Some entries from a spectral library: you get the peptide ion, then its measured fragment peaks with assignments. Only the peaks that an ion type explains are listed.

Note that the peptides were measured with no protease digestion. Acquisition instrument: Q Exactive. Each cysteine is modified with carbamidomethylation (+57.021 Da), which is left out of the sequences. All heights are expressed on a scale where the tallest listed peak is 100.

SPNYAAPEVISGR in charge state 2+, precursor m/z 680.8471
mass=157.097; RelativeIntensity=11; ion=a2
mass=167.082; RelativeIntensity=3; ion=b2-18
mass=175.119; RelativeIntensity=2; ion=y1
mass=184.109; RelativeIntensity=2; ion=internal-PN-28
mass=185.092; RelativeIntensity=16; ion=b2
mass=199.108; RelativeIntensity=2; ion=internal-PE-28
mass=212.103; RelativeIntensity=15; ion=internal-PN
mass=227.103; RelativeIntensity=6; ion=internal-PE
mass=235.108; RelativeIntensity=2; ion=internal-YA
mass=240.135; RelativeIntensity=2; ion=internal-AAP
mass=250.119; RelativeIntensity=8; ion=internal-NY-28
mass=258.145; RelativeIntensity=3; ion=internal-ISG
mass=278.114; RelativeIntensity=7; ion=internal-NY
mass=281.124; RelativeIntensity=3; ion=b3-18
mass=299.135; RelativeIntensity=12; ion=b3
mass=319.172; RelativeIntensity=2; ion=y3
mass=326.171; RelativeIntensity=7; ion=internal-PEV
mass=349.151; RelativeIntensity=3; ion=internal-NYA
mass=375.167; RelativeIntensity=11; ion=internal-PNY
mass=432.258; RelativeIntensity=4; ion=y4
mass=434.205; RelativeIntensity=10; ion=a4
mass=444.186; RelativeIntensity=3; ion=b4-18
mass=446.203; RelativeIntensity=3; ion=internal-PNYA
mass=462.198; RelativeIntensity=8; ion=b4
mass=515.225; RelativeIntensity=7; ion=b5-18
mass=531.325; RelativeIntensity=10; ion=y5
mass=533.236; RelativeIntensity=9; ion=b5
mass=604.276; RelativeIntensity=3; ion=b6
mass=757.421; RelativeIntensity=100; ion=y7
mass=828.458; RelativeIntensity=60; ion=y8
mass=899.496; RelativeIntensity=70; ion=y9
mass=1062.559; RelativeIntensity=31; ion=y10
mass=1159.583; RelativeIntensity=3; ion=y11-17
mass=1176.606; RelativeIntensity=22; ion=y11
Assignment confidence: 99%

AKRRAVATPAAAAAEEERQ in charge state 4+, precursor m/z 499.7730
mass=143.082; RelativeIntensity=5; ion=internal-AA
mass=147.077; RelativeIntensity=4; ion=y1
mass=155.082; RelativeIntensity=4; ion=internal-AT-18
mass=169.098; RelativeIntensity=4; ion=internal-PA
mass=173.092; RelativeIntensity=7; ion=internal-AT
mass=201.087; RelativeIntensity=11; ion=internal-AE
mass=286.151; RelativeIntensity=6; ion=y2-17
mass=303.178; RelativeIntensity=11; ion=y2
mass=415.193; RelativeIntensity=4; ion=y3-17
mass=418.766; RelativeIntensity=7; ion=b8-18^2
mass=432.222; RelativeIntensity=25; ion=y3
mass=511.815; RelativeIntensity=51; ion=b10^2
mass=543.257; RelativeIntensity=5; ion=y4-18
mass=547.334; RelativeIntensity=96; ion=b11^2
mass=561.263; RelativeIntensity=52; ion=y4
mass=582.852; RelativeIntensity=100; ion=b12^2
mass=618.371; RelativeIntensity=66; ion=b13^2
mass=653.890; RelativeIntensity=16; ion=b14^2
mass=672.293; RelativeIntensity=7; ion=y5-18
mass=690.305; RelativeIntensity=40; ion=y5
mass=718.410; RelativeIntensity=11; ion=b15^2
mass=761.342; RelativeIntensity=50; ion=y6
mass=832.380; RelativeIntensity=18; ion=y7
Assignment confidence: 99%

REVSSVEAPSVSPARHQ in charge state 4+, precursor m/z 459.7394
mass=141.102; RelativeIntensity=6; ion=internal-AP-28
mass=147.077; RelativeIntensity=10; ion=y1
mass=157.097; RelativeIntensity=18; ion=internal-PS-28
mass=159.113; RelativeIntensity=20; ion=internal-VS-28
mass=167.082; RelativeIntensity=21; ion=internal-PS-18
mass=169.097; RelativeIntensity=6; ion=internal-AP
mass=185.092; RelativeIntensity=31; ion=internal-PS
mass=187.108; RelativeIntensity=12; ion=internal-VS
mass=229.118; RelativeIntensity=8; ion=internal-EV
mass=256.129; RelativeIntensity=8; ion=internal-APS
mass=266.150; RelativeIntensity=15; ion=internal-PSV-18
mass=284.137; RelativeIntensity=8; ion=y2
mass=284.160; RelativeIntensity=8; ion=internal-PSV
mass=286.151; RelativeIntensity=9; ion=b2
mass=304.667; RelativeIntensity=21; ion=y5^2
mass=325.198; RelativeIntensity=7; ion=internal-PAR
mass=326.842; RelativeIntensity=26; ion=y9^3
mass=348.183; RelativeIntensity=16; ion=y6^2
mass=357.225; RelativeIntensity=6; ion=a3
mass=371.192; RelativeIntensity=9; ion=internal-PSVS
mass=385.220; RelativeIntensity=10; ion=b3
mass=412.232; RelativeIntensity=6; ion=internal-SPAR
mass=441.233; RelativeIntensity=13; ion=y8^2
mass=454.241; RelativeIntensity=10; ion=b4-18
mass=472.252; RelativeIntensity=10; ion=b4
mass=489.760; RelativeIntensity=51; ion=y9^2
mass=511.271; RelativeIntensity=8; ion=y4
mass=525.277; RelativeIntensity=7; ion=y10^2
mass=531.289; RelativeIntensity=30; ion=a5
mass=541.274; RelativeIntensity=60; ion=b5-18
mass=559.284; RelativeIntensity=98; ion=b5
mass=571.293; RelativeIntensity=16; ion=b11^2
mass=591.300; RelativeIntensity=5; ion=y5-17
mass=608.327; RelativeIntensity=92; ion=y5
mass=630.358; RelativeIntensity=41; ion=a6
mass=640.345; RelativeIntensity=7; ion=b6-18
mass=658.352; RelativeIntensity=60; ion=b6
mass=678.334; RelativeIntensity=6; ion=y6-17
mass=695.358; RelativeIntensity=100; ion=y6
mass=759.401; RelativeIntensity=23; ion=a7
mass=787.395; RelativeIntensity=68; ion=b7
mass=794.427; RelativeIntensity=33; ion=y7
mass=830.443; RelativeIntensity=6; ion=a8
mass=858.432; RelativeIntensity=12; ion=b8
mass=881.460; RelativeIntensity=45; ion=y8
mass=978.515; RelativeIntensity=11; ion=y9
Assignment confidence: 99%